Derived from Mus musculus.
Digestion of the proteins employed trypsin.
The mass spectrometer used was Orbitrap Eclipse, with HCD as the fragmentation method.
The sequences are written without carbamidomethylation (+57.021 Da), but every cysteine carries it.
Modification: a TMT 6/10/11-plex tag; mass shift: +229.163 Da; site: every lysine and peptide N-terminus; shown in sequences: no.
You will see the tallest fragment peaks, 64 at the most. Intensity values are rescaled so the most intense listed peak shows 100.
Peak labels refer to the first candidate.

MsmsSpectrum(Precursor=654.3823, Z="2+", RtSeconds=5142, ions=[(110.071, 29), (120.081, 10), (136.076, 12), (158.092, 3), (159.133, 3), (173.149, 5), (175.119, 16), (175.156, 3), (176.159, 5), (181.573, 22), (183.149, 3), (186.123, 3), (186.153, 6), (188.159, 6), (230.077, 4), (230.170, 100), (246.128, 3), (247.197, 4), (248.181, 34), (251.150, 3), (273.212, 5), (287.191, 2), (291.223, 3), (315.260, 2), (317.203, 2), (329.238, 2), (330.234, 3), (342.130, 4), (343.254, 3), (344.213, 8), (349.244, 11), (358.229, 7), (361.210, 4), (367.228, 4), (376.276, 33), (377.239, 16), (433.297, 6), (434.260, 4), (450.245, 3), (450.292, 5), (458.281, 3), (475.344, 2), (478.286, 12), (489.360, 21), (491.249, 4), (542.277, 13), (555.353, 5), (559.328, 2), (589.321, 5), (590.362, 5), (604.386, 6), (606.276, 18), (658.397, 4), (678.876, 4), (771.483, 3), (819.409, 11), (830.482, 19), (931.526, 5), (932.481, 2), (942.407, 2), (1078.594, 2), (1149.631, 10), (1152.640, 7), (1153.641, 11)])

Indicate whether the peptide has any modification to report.
No modifications to list.

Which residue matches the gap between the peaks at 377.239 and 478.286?
For a gap of 101.047, the match is threonine (T), with residue mass 101.048.

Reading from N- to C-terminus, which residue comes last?
K, lysine.

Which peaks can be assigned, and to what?
120.081: Imm-F, 230.170: tag ion, 342.130: int. PED, 349.244: a1, 376.276: y1, 377.239: b1, 450.292: a2, 478.286: b2, 489.360: y2, 604.386: y3, 819.409: b5, 830.482: y5, 931.526: y6

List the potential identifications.
- FTPEDLK (98%)

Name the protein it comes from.
Centrosomal protein of 41 kDa (Cep41, Q99NF3), residues 302 to 308.

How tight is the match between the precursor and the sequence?
The m/z calculates to 654.3842, so the error is -2.9 ppm.